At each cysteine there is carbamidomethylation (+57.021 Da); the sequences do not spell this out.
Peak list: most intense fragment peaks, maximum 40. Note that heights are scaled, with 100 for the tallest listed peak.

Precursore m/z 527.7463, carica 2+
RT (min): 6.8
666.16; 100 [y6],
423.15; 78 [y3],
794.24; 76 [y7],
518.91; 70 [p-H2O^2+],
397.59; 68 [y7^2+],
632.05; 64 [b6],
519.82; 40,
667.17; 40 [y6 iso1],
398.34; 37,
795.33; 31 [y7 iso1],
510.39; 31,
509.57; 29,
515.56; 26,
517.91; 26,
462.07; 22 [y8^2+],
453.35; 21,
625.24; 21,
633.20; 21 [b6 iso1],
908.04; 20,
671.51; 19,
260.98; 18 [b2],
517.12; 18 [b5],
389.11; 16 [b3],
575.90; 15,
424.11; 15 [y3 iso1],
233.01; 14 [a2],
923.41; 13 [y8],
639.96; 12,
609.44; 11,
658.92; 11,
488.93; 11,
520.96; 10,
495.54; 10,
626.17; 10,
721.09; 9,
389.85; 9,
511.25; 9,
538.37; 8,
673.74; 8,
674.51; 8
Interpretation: MEKGADFEK
Confidence in the match: 0.99
Modifications: none
Formula: C45H71N11O16S
Calculated mass: 1053.4801 Da
Precursor mass error: -1.9 ppm
Cleavages seen: 5 of 8
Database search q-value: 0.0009
Observed mass: 1053.478 Da
Residues the ladder does not order: G4-A5, F7-K9

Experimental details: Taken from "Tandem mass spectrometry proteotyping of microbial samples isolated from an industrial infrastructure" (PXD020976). Proteolysis: trypsin. Spectra from LTQ Orbitrap. Fragment masses are of low resolution, good to about 0.5 m/z.